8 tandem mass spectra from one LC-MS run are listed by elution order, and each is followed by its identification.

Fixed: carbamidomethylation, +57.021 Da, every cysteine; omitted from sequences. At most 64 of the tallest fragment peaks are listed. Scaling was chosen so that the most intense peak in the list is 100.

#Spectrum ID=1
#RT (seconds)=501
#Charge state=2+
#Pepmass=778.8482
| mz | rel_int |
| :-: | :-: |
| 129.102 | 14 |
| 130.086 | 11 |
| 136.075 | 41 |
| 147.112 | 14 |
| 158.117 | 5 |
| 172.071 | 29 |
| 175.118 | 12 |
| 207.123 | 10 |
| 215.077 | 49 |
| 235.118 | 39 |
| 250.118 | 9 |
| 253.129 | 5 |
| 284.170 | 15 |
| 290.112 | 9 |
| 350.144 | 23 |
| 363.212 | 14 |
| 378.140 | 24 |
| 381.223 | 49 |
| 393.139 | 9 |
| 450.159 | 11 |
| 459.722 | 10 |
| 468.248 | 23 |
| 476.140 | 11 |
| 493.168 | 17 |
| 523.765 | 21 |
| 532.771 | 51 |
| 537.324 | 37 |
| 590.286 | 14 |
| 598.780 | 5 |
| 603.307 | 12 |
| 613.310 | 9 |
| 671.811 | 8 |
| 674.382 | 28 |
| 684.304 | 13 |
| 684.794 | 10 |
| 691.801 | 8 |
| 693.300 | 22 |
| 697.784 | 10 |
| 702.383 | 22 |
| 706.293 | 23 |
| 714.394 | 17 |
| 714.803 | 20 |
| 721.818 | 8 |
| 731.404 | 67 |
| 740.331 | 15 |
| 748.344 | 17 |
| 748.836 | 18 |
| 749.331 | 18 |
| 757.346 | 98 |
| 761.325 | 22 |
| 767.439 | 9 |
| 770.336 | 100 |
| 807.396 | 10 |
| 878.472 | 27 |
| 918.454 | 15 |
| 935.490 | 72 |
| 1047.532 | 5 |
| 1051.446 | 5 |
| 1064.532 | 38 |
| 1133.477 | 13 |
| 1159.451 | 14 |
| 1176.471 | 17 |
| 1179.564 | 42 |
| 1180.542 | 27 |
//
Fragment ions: y1 = 147.112 | y2 = 284.170 | y3 = 381.223 | y4 = 537.324 | y5 = 674.382 | y6 = 731.404 | y7 = 878.472 | y8 = 935.490 | y8(2+) = 468.248 | y9 = 1064.532 | y9(2+) = 532.771 | y10 = 1179.564 | y10(2+) = 590.286 | y11(2+) = 671.811 | b2 = 215.077 | b3 = 378.140 | b4 = 493.168 | b10 = 1176.471 | y1-H2O = 129.102 | y1-NH3 = 130.086 | y3-H2O = 363.212 | y9-H2O(2+) = 523.765 | b4-NH3 = 476.140 | b10-NH3 = 1159.451 | a3 = 350.144 | prec-NH3(2+) = 770.336 | int. PH-CO = 207.123 | int. PH = 235.118 | int. NYD = 393.139 | immonium Y = 136.075
Best candidate: [Carbamyl]-GNYDEGFGHRPHK - very strong
Calculated mass: 1555.6916 Da
Share of listed intensity explained: 62%
Protein match: LIM domain and actin-binding protein 1 (LIMA1, Q9UHB6)
Species: Homo sapiens

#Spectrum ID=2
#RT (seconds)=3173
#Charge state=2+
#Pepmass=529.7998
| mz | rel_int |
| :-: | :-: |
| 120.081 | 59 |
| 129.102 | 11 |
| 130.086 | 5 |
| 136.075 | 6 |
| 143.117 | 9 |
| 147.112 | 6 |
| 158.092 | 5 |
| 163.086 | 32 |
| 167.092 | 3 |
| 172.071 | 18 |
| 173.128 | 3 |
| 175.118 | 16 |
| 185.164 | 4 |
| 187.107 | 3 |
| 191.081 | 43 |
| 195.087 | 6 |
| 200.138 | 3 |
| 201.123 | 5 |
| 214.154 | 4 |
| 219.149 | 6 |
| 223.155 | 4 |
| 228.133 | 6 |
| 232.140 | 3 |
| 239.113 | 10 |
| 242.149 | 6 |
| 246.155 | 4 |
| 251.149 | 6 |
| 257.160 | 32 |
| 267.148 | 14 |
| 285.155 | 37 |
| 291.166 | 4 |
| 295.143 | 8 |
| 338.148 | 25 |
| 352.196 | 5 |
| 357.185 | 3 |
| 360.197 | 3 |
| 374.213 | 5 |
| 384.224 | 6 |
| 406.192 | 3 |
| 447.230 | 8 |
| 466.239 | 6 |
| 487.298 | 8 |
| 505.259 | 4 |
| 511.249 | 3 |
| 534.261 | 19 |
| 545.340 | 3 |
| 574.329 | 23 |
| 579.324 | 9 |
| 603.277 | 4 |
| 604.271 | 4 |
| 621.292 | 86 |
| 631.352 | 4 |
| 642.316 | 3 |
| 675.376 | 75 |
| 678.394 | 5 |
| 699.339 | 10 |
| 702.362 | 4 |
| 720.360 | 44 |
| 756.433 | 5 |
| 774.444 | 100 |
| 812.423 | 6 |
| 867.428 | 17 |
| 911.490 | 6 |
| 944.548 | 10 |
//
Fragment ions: y1 = 175.118 | y2 = 246.155 | y3 = 374.213 | y4 = 487.298 | y5 = 574.329 | y6 = 675.376 | y7 = 774.444 | y9 = 944.548 | b2 = 172.071 | b3 = 285.155 | b4 = 384.224 | y1-NH3 = 158.092 | y3-NH3 = 357.185 | y7-H2O = 756.433 | a3 = 257.160 | int. VT-CO = 173.128 | int. VT = 201.123 | int. LQ-CO = 214.154 | int. LQ = 242.149
Best candidate: [Carbamyl]-AGIVTSLQAR - very strong
Calculated mass: 1057.5880 Da
Share of listed intensity explained: 41%
Protein match: DNA replication licensing factor MCM2 (MCM2, P49736)
Species: Homo sapiens

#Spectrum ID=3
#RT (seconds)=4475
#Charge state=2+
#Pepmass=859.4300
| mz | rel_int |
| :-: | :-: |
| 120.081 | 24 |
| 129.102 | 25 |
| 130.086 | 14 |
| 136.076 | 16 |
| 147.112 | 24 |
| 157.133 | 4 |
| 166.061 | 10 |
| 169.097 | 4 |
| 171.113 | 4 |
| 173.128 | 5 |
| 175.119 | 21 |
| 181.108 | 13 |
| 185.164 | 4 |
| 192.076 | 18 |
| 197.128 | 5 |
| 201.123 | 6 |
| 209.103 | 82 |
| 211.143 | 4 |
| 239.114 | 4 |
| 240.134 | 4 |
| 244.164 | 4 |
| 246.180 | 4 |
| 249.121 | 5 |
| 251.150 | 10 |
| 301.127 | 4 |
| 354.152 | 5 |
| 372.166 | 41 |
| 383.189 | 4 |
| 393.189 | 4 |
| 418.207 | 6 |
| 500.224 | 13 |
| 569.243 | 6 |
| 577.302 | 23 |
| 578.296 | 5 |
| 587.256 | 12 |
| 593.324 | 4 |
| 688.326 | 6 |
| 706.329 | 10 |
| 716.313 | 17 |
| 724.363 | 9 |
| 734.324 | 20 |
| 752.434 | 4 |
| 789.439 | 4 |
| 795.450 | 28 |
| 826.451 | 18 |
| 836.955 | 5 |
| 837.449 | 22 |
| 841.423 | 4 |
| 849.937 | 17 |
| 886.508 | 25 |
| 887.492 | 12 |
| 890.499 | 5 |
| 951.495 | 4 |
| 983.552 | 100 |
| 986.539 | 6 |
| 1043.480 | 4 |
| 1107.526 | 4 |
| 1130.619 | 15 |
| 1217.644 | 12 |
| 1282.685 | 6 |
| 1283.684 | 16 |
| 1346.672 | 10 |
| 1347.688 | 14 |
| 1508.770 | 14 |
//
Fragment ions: y1 = 147.112 | y5 = 593.324 | y7 = 789.439 | y8 = 886.508 | y9 = 983.552 | y10 = 1130.619 | y11 = 1217.644 | y13 = 1508.770 | b2 = 209.103 | b3 = 372.166 | b4 = 500.224 | b5 = 587.256 | b6 = 734.324 | y1-H2O = 129.102 | y1-NH3 = 130.086 | b3-H2O = 354.152 | b5-H2O = 569.243 | b6-H2O = 716.313 | b10-NH3 = 1107.526 | a2 = 181.108 | a6 = 706.329 | prec-H2O(2+) = 849.937 | int. VA = 171.113 | int. PV = 197.128 | int. HY = 301.127 | int. PVAD = 383.189 | immonium F = 120.081 | immonium Y = 136.076
Best candidate: AHYQSFPPPVADFIK picked at isotope +1 - strong
Calculated mass: 1715.8671 Da
Share of listed intensity explained: 63%
Protein match: Transportin-2 (TNPO2, O14787)
Species: Homo sapiens

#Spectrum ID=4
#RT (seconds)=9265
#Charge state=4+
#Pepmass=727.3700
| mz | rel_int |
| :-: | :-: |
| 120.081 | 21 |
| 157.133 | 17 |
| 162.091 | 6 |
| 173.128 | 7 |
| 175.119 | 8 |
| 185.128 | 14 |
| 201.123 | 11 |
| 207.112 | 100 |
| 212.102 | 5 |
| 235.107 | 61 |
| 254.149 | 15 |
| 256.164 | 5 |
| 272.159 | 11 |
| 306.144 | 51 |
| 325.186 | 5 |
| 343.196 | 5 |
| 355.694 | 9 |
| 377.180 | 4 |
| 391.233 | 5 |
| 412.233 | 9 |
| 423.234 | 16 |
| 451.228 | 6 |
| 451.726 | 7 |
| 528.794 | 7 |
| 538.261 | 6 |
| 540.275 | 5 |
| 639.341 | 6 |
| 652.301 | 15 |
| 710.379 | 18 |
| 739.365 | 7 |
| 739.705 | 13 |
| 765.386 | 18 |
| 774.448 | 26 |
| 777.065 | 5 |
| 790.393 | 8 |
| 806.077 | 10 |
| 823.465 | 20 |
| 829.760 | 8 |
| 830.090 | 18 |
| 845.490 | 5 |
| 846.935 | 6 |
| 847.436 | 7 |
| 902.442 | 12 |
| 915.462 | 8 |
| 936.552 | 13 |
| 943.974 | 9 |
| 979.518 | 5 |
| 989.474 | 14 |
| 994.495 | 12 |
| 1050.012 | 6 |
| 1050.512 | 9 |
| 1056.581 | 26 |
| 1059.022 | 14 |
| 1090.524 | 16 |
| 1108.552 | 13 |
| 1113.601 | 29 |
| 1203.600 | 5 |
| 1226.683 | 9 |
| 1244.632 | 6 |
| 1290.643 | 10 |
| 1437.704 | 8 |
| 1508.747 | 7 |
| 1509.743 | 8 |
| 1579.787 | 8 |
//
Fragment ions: y1 = 175.119 | y3 = 423.234 | y4 = 538.261 | y5 = 652.301 | y6 = 765.386 | y7 = 902.442 | y7(2+) = 451.726 | y8 = 989.474 | y9 = 1090.524 | y10 = 1203.600 | y11 = 1290.643 | y12 = 1437.704 | y13 = 1508.747 | y14 = 1579.787 | y14(2+) = 790.393 | y15(2+) = 846.935 | y16(2+) = 915.462 | y17(2+) = 943.974 | y18(2+) = 994.495 | y19(2+) = 1059.022 | y20(2+) = 1108.552 | y20(3+) = 739.365 | y21(3+) = 777.065 | y22(3+) = 806.077 | y23(3+) = 829.760 | b2 = 235.107 | b3 = 306.144 | y19-H2O(2+) = 1050.012 | y19-NH3(2+) = 1050.512 | a2 = 207.112 | int. AI-CO = 157.133 | int. SL-CO = 173.128 | int. AI = 185.128 | int. SL = 201.123 | int. IAS-H2O = 254.149 | int. AIA = 256.164 | int. IAS = 272.159 | int. AIAS = 343.196 | int. AAFS = 377.180 | immonium F = 120.081 | y20(3+) M+1 = 739.705 | y23(3+) M+1 = 830.090 | y15(2+) M+1 = 847.436 | y13 M+1 = 1509.743
Best candidate: SFAIASLVETGHLAAFSLTSHLNDTFR picked at isotope +1 - strong
Calculated mass: 2904.4770 Da
Share of listed intensity explained: 74%
Protein match: Protein RRP5 homolog (PDCD11, Q14690)
Species: Homo sapiens

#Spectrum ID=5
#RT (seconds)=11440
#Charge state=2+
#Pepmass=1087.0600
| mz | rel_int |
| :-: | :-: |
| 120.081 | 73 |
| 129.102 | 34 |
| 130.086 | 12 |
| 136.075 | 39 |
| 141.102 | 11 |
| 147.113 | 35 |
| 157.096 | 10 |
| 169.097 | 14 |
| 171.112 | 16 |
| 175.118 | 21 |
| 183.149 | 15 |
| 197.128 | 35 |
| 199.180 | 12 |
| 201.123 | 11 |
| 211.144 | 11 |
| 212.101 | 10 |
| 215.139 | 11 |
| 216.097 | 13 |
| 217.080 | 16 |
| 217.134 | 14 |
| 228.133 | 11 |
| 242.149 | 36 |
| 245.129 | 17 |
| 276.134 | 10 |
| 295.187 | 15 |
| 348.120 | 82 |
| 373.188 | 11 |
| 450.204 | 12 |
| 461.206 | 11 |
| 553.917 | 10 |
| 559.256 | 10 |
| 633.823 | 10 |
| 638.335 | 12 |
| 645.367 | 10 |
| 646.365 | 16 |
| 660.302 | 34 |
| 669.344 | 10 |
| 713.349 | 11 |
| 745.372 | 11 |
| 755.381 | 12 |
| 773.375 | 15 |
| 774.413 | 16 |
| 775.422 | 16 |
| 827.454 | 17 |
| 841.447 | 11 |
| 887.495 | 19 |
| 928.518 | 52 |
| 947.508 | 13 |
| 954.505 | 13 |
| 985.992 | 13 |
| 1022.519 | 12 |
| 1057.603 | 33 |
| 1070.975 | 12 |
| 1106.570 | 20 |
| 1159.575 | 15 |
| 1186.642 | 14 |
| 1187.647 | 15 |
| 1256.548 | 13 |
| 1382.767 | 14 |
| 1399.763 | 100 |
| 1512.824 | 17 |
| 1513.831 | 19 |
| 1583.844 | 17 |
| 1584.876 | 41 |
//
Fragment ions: y1 = 147.113 | y5 = 645.367 | y6 = 774.413 | y7 = 887.495 | y9 = 1057.603 | y10 = 1186.642 | y13 = 1399.763 | y14 = 1512.824 | b2 = 217.080 | b3 = 348.120 | b4 = 461.206 | b6 = 660.302 | b7 = 773.375 | y1-H2O = 129.102 | y1-NH3 = 130.086 | b7-H2O = 755.381 | int. LGG = 228.133 | int. ALG = 242.149 | int. MIQ = 373.188 | immonium F = 120.081 | y5 M+1 = 646.365 | y6 M+1 = 775.422 | y10 M+1 = 1187.647 | y14 M+1 = 1513.831
Best candidate: TDMIQALGGVEGILEHTLFK picked at isotope +1 - strong
Calculated mass: 2171.1296 Da
Share of listed intensity explained: 51%
Protein match: Pre-mRNA-processing-splicing factor 8 (PRPF8, Q6P2Q9)
Species: Homo sapiens

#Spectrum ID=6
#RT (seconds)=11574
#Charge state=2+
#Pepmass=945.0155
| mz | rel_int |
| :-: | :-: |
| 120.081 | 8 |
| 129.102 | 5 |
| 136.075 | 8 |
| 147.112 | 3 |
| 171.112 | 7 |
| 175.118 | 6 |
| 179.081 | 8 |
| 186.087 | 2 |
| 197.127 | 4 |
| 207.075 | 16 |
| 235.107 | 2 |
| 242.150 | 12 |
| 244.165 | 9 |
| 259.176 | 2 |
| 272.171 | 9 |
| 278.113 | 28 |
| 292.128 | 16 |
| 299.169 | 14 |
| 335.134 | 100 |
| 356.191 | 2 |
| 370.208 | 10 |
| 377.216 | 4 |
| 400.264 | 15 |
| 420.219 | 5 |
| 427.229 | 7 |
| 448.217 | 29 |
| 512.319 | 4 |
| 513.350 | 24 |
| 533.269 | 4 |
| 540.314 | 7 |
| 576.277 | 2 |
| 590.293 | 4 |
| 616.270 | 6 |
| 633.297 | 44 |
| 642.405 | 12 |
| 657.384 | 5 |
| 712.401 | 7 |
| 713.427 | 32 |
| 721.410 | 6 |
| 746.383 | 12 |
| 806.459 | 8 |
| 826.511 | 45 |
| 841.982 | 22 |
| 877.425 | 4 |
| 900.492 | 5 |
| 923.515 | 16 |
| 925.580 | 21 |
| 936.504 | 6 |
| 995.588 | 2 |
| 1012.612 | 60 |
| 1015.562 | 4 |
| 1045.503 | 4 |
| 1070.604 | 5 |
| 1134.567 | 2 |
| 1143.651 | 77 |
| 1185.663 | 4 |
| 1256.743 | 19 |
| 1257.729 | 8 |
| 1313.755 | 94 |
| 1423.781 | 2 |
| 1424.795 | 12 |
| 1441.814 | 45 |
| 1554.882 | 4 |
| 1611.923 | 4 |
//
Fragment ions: y1 = 147.112 | y2 = 244.165 | y3 = 400.264 | y4 = 513.350 | y6 = 713.427 | y7 = 826.511 | y8 = 925.580 | y9 = 1012.612 | y10 = 1143.651 | y11 = 1256.743 | y12 = 1313.755 | y12(2+) = 657.384 | y13 = 1441.814 | y13(2+) = 721.410 | y15 = 1611.923 | y15(2+) = 806.459 | y16(2+) = 841.982 | b1 = 207.075 | b2 = 278.113 | b3 = 335.134 | b4 = 448.217 | b5 = 576.277 | b6 = 633.297 | b7 = 746.383 | b8 = 877.425 | y1-H2O = 129.102 | y9-NH3 = 995.588 | y13-NH3 = 1424.795 | y13-H2O(2+) = 712.401 | b6-NH3 = 616.270 | b10-H2O = 1045.503 | a1 = 179.081 | a4 = 420.219 | prec-NH3(2+) = 936.504 | int. GL = 171.112 | int. QG = 186.087 | int. LQ = 242.150 | int. GLQ = 299.169 | int. GLQG = 356.191 | int. AGLQ = 370.208 | immonium Y = 136.075
Best candidate: [Carbamyl]-YAGLQGLMSVLAEIRPK - very strong
Calculated mass: 1888.0241 Da
Share of listed intensity explained: 86%
Protein match: Glycogen debranching enzyme (AGL, P35573)
Species: Homo sapiens

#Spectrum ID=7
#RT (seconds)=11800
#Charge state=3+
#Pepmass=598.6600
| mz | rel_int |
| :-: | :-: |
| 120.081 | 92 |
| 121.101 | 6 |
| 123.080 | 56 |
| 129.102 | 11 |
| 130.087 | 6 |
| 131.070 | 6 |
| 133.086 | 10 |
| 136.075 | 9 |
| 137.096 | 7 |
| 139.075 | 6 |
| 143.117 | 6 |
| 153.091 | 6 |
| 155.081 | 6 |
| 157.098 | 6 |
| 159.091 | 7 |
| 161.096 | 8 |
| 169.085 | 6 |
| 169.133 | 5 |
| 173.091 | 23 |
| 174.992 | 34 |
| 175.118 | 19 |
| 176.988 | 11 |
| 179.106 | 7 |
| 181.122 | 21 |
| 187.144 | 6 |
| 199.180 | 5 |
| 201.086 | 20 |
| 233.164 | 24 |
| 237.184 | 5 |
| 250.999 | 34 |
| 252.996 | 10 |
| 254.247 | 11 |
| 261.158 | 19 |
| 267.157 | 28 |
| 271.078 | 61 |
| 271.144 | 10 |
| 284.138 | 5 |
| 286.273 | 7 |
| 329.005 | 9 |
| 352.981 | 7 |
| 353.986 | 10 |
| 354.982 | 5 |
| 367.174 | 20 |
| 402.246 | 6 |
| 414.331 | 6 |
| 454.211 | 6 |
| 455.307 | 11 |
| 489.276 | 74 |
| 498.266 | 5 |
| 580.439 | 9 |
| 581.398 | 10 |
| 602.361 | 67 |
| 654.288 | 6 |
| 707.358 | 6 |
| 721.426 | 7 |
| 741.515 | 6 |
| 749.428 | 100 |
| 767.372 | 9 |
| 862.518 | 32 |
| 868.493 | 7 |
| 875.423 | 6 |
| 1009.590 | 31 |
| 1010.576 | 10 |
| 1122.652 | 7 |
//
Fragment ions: y1 = 175.118 | y3 = 402.246 | y4 = 489.276 | y5 = 602.361 | y6 = 749.428 | y7 = 862.518 | y8 = 1009.590 | y9 = 1122.652 | b2 = 201.086 | b6-H2O = 654.288 | b7-H2O = 767.372 | a2 = 173.091 | int. IF-CO = 233.164 | int. IF = 261.158 | int. PW = 284.138 | int. PWTI = 498.266 | immonium F = 120.081 | immonium W = 159.091
Best candidate: AESPWTIFLFLSNLR - strong
Calculated mass: 1792.9512 Da
Share of listed intensity explained: 50%
Protein match: Torsin-3A (TOR3A, Q9H497)
Species: Homo sapiens

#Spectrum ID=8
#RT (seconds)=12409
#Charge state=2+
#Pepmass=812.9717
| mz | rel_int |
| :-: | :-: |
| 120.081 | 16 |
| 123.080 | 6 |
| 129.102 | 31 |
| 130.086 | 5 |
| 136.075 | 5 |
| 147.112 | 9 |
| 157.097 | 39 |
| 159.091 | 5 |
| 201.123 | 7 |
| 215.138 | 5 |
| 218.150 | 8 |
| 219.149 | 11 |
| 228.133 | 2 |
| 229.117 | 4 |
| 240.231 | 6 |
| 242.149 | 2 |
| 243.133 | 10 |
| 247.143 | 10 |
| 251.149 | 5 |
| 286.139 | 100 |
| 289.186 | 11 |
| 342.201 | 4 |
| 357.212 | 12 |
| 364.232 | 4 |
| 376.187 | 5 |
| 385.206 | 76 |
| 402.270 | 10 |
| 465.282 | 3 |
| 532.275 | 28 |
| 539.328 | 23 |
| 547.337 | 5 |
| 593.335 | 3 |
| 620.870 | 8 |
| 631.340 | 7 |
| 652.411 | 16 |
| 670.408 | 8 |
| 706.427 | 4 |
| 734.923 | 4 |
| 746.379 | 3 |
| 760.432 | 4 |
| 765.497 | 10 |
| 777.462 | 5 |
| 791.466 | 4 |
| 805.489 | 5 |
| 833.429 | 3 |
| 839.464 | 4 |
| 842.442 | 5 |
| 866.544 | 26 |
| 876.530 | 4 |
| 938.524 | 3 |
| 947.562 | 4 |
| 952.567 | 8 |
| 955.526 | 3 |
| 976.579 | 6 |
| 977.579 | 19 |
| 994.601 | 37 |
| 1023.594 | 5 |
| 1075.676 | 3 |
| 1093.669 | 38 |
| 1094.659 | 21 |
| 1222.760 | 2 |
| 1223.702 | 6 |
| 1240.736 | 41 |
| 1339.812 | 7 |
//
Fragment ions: y1 = 147.112 | y2 = 218.150 | y3 = 289.186 | y4 = 402.270 | y5 = 539.328 | y6 = 652.411 | y7 = 765.497 | y8 = 866.544 | y9 = 994.601 | y10 = 1093.669 | y10(2+) = 547.337 | y11 = 1240.736 | y11(2+) = 620.870 | y12 = 1339.812 | y12(2+) = 670.408 | y13(2+) = 734.923 | b1 = 157.097 | b2 = 286.139 | b3 = 385.206 | b4 = 532.275 | b5 = 631.340 | y1-NH3 = 130.086 | y2-NH3 = 201.123 | y9-NH3 = 977.579 | b7-H2O = 842.442 | b8-H2O = 955.526 | a1 = 129.102 | a3 = 357.212 | int. TL = 215.138 | int. VF-CO = 219.149 | int. VQ = 228.133 | int. EV = 229.117 | int. VF = 247.143 | int. LH = 251.149 | int. LLH = 364.232 | int. EVF = 376.187 | int. TLLH = 465.282 | immonium F = 120.081
Best candidate: [Carbamyl]-IEVFVQTLLHLAAK - very strong
Calculated mass: 1623.9348 Da
Share of listed intensity explained: 83%
Protein match: Nuclear cap-binding protein subunit 1 (NCBP1, Q09161)
Species: Homo sapiens

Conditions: The specimen is from Homo sapiens. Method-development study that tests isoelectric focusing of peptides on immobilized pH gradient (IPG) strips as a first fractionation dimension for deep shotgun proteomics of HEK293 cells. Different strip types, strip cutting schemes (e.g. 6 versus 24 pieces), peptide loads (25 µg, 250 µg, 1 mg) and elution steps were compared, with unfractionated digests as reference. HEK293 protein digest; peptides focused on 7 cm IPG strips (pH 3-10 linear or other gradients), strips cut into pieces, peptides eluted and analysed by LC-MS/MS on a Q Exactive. Protease for the digest: trypsin. Fragmented using HCD.